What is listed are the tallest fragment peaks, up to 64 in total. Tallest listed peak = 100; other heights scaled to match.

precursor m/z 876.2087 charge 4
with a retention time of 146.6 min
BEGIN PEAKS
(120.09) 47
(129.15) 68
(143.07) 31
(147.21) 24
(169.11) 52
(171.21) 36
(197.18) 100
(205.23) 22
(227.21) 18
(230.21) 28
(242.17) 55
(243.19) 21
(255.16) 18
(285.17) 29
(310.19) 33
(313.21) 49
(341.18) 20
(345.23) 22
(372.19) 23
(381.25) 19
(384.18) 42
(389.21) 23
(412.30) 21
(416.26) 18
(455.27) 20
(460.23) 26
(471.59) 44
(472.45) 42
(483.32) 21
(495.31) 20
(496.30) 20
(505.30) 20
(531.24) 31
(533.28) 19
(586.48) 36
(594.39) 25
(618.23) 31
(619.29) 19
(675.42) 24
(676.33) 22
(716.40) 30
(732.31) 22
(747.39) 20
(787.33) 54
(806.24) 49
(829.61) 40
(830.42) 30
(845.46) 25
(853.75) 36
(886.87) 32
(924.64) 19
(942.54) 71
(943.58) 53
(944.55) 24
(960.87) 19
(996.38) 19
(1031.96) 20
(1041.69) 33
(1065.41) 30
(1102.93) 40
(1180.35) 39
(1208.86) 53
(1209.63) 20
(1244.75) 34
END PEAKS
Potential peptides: {"FGVSAAAAVAVAAGPAEAAEEKTEFDVILK(cam)AAGANK": "likely"}
Neutral mass: 3500.806 Da
Identified fragments: immonium F (120.09) | y_1-H2O (129.15) | y_1 (147.21) | b_2 (205.23) | y_4-NH3 (372.19) | y_4 (389.21) | y_5 (460.23) | a_6 (505.30) | y_6 (531.24) | b_6 (533.28) | b_8 (675.42) | y_7 (716.40) | b_18-H2O++ (747.39) | y_22+++ (787.33) | y_23+++ (806.24) | y_8 (829.61) | b_10 (845.46) | y_25+++ (853.75) | y_26+++ (886.87) | y_9-H2O (924.64) | y_9 (942.54) | y_9 isotope (943.58) | y_17++ or y_29-H2O+++ (960.87) | y_18++ (996.38) | y_19++ or y_32-H2O+++ (1031.96) | y_10 (1041.69) | y_22++ (1180.35) | y_23++ (1208.86)

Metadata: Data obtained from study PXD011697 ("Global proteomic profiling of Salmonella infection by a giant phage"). Sample conditions: organism: Salmonella enterica serovar Typhimurium; material: cells; medium: M9CA medium with glucose. Digested with trypsin. MS instrument: Orbitrap Fusion Lumos. Fragment m/z values are accurate only to about 0.5.